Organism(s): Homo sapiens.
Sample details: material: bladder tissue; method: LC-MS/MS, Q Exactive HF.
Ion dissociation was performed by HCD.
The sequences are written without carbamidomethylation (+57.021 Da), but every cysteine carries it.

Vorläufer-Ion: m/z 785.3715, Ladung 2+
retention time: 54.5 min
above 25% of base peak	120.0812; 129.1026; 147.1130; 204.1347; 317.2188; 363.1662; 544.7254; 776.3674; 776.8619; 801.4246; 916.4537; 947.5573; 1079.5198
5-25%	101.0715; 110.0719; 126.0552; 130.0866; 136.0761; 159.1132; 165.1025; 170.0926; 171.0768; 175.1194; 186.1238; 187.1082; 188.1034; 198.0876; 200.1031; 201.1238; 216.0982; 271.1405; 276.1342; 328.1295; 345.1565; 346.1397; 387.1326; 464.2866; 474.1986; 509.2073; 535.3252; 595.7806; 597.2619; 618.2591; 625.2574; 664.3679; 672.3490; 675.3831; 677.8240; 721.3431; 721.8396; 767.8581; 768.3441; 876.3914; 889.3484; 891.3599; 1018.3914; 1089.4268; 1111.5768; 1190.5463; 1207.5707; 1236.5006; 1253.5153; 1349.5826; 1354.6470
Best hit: QSFQYDHEAFLGK 0.99
Modifications: none
Chemical formula: C72H100N18O22
Theoretical neutral mass: 1568.7260 Da
Matched intensity: 82%
Bond coverage: 12 of 12
Organism: Homo sapiens
What each peak is:
147.1130 → y(1)
204.1347 → y(2)
317.2188 → y(3)
464.2866 → y(4)
535.3252 → y(5)
664.3679 → y(6)
801.4246 → y(7)
916.4537 → y(8)
1079.5198 → y(9)
1207.5707 → y(10)
1354.6470 → y(11)
677.8240 → y(11) 2+
721.3431 → y(12) 2+
216.0982 → b(2)
363.1662 → b(3)
1253.5153 → b(10)
129.1026 → y(1)-H2O
130.0866 → y(1)-NH3
186.1238 → y(2)-H2O
187.1082 → y(2)-NH3
1190.5463 → y(10)-NH3
595.7806 → y(10)-NH3 2+
198.0876 → b(2)-H2O
345.1565 → b(3)-H2O
346.1397 → b(3)-NH3
474.1986 → b(4)-NH3
889.3484 → b(7)-NH3
1018.3914 → b(8)-NH3
509.2073 → b(8)-H2O 2+
1089.4268 → b(9)-NH3
544.7254 → b(9)-H2O 2+
1236.5006 → b(10)-NH3
618.2591 → b(10)-H2O 2+
1349.5826 → b(11)-NH3
101.0715 → a(1)
188.1034 → a(2)
776.3674 → precursor-H2O 2+
776.8619 → precursor-NH3 2+
276.1342 → FQ internal
110.0719 → immonium H
120.0812 → immonium F
136.0761 → immonium Y
721.8396 → y(12) 2+ isotope